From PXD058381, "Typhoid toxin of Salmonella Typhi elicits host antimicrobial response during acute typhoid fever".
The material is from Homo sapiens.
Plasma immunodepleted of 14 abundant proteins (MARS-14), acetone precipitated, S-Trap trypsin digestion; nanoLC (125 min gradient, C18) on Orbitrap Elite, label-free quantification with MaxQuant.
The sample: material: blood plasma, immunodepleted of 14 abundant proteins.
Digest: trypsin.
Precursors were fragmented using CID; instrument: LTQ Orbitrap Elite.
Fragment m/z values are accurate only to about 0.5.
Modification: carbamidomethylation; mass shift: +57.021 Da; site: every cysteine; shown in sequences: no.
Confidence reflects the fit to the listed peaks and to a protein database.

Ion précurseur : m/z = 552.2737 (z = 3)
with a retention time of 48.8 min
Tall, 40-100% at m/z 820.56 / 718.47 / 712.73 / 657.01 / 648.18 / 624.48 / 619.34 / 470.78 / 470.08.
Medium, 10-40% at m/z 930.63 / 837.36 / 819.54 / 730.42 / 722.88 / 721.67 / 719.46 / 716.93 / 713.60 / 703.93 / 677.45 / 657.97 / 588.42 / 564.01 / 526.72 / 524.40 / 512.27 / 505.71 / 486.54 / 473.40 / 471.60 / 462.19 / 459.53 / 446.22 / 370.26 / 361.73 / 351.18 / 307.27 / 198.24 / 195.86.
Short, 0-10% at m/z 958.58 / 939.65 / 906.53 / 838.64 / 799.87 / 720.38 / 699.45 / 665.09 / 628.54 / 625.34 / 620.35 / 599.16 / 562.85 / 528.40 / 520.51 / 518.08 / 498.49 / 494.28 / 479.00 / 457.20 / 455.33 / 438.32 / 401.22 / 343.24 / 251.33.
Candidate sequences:
  [+27.9949]-GKEGWIHTVCINGR (85%)
Modified residues: formylation on the N-terminus
Precursor mass error: -3.2 ppm
Intensity explained: 30%
Bonds covered: 9 of 13
Protein's organism: Homo sapiens
Precursor neutral mass: 1653.799 Da
Fragment matches:
619.34	y_5
718.47	y_6
657.01	y_11++
712.73	b_12++
459.53	y_4
819.54	y_7
721.67	y_12++
719.46	y_6 iso1
479.00	y_8++
599.16	b_10++
343.24	b_3
628.54	y_10++
620.35	y_5 iso1
699.45	b_6